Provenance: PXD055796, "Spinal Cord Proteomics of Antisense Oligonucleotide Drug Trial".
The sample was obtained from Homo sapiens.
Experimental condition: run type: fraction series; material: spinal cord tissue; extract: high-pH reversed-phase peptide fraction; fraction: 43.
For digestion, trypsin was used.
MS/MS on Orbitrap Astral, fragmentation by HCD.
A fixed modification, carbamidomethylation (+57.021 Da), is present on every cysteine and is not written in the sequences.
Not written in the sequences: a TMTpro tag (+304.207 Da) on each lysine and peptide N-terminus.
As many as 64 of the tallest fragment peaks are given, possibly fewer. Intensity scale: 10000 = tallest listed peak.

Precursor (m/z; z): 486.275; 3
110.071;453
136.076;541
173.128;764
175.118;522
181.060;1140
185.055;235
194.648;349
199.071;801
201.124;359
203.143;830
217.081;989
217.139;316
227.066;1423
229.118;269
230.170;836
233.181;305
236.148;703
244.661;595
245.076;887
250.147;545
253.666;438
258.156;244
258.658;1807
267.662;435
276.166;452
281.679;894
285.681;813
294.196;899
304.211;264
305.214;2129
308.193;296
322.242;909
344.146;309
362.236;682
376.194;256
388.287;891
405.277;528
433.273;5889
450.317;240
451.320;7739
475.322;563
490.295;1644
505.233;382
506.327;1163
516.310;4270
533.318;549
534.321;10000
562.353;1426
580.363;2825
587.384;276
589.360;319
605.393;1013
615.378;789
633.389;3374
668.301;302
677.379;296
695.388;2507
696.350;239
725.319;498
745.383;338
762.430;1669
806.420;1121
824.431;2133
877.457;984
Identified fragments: y1+ +K at 451.32, y2+ +E at 580.36, y3+ +D at 695.39, y4+ +E at 824.43, b1+ +Q at 433.27, b2+ +T at 534.32, b3+ +V at 633.39, b4+ +E at 762.43, b5+ +D at 877.46, y2-H2O+ at 562.35, y2-H2O++ at 281.68, y3-H2O+ at 677.38, y4-H2O+ at 806.42, b2-H2O+ at 516.31, b3-H2O+ at 615.38, a1+ at 405.28, a2+ at 506.33, a3+ at 605.39, int(TV-CO) at 173.13, int(TV) at 201.12, int(ED-CO) at 217.08, int(ED-H2O) at 227.07, int(VE) at 229.12, int(ED) at 245.08, int(VED) at 344.15, tag ion at 305.21
Top hit: QTVEDEK
Probability correct: 0.99
Close rivals: -
Mods: only the fixed ones
Monoisotopic mass: 1455.8066 Da
Share of listed intensity explained: 72%
Backbone bonds with an ion: 6 of 6
Protein: Heat shock-related 70 kDa protein 2 (HSPA2, P54652)
Position in protein: 554-560